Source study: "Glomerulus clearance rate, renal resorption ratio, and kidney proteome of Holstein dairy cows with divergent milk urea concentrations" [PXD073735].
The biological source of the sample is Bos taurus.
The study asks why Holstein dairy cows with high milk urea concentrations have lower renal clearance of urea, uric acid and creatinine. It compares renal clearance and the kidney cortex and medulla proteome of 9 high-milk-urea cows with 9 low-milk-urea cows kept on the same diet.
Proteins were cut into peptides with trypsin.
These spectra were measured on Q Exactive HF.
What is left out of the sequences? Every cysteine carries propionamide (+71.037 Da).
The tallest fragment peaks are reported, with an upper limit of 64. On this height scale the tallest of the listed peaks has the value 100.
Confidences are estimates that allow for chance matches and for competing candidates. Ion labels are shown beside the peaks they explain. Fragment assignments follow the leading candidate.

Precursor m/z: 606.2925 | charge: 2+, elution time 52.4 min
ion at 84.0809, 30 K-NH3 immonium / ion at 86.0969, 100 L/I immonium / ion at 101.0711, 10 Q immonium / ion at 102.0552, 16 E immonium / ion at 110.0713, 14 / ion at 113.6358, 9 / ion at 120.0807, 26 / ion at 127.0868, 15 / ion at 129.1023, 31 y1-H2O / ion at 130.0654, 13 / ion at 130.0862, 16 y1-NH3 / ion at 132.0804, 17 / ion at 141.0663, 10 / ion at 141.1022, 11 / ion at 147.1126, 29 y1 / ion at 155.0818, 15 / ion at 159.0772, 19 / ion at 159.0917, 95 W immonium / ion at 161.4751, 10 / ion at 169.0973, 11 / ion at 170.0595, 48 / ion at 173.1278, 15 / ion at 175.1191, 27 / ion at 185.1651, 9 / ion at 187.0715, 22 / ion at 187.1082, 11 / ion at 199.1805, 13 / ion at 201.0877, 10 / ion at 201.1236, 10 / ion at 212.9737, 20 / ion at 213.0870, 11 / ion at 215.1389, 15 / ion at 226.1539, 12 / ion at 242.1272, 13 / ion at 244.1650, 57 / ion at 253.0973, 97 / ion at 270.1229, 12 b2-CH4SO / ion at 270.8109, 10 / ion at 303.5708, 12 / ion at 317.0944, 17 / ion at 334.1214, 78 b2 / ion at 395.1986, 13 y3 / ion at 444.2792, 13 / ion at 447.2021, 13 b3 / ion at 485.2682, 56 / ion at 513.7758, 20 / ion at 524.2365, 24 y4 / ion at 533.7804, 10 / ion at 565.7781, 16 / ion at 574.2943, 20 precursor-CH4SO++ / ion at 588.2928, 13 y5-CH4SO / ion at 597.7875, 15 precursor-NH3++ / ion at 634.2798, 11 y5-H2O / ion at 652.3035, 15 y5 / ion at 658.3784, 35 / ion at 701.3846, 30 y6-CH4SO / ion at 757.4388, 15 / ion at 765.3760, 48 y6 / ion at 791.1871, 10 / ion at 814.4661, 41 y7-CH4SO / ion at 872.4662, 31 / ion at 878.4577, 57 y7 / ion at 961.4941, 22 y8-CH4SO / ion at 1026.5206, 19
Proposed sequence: WM[Oxidation]IIQEM[Oxidation]TK, 99%
Monoisotopic mass: 1210.5726 Da
Share of listed intensity explained: 47%
Neutral mass: 1210.570 Da
Probable co-eluting peptide: GEGPDVDVSLPK, charge 2, m/z 606.81; its peaks: 187.0715 (b2); 244.1650 (y2); 444.2792 (y4); 658.3784 (y6); 757.4388 (y7); 872.4662 (y8)